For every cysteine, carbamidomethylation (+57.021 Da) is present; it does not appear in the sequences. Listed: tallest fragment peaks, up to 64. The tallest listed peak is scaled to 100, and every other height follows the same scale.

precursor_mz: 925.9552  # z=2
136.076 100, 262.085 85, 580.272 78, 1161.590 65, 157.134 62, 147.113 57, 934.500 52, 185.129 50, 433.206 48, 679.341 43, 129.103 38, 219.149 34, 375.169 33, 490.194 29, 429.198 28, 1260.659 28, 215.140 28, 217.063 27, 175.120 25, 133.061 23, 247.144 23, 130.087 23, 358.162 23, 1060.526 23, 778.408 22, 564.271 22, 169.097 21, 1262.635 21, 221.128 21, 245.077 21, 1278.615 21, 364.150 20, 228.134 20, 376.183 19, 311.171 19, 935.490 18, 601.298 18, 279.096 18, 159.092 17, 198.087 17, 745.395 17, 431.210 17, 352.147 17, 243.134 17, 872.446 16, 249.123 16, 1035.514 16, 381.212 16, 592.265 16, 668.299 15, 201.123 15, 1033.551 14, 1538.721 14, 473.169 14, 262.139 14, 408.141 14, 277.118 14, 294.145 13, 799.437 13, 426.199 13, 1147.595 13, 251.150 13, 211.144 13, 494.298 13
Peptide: M(ox)NLDVDNVGVVVFGNDK
Assignment confidence: very strong, 99%
Mods: oxidation on M1; Elemental formula: C79H127N21O28S; Precursor error: +4.2 ppm; Backbone bonds with an ion: 12 of 16; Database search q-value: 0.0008; Protein: ATP synthase subunit alpha, mitochondrial (atp-1, Q9XXK1); Residues: 92-108; Stretches of unproven order: M1-N2, D6-V8, G9-V10
Fragment matches: [(262.085, "b(2)"), (580.272, "y(5)"), (147.113, "y(1)"), (934.500, "y(9)"), (433.206, "y(4)"), (679.341, "y(6)"), (129.103, "y(1)-H2O"), (375.169, "b(3)"), (490.194, "b(4)"), (130.087, "y(1)-NH3"), (778.408, "y(7)"), (1262.635, "y(12)"), (376.183, "y(3)"), (311.171, "b(3)-CH4SO"), (198.087, "b(2)-CH4SO"), (473.169, "b(4)-NH3"), (262.139, "y(2)"), (426.199, "b(4)-CH4SO")]

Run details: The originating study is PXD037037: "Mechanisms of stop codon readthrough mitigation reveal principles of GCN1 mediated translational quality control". Species listed for the study: Caenorhabditis elegans and Homo sapiens. Peptides were generated by digestion with trypsin. MS instrument: Q Exactive HF | fragmentation: HCD.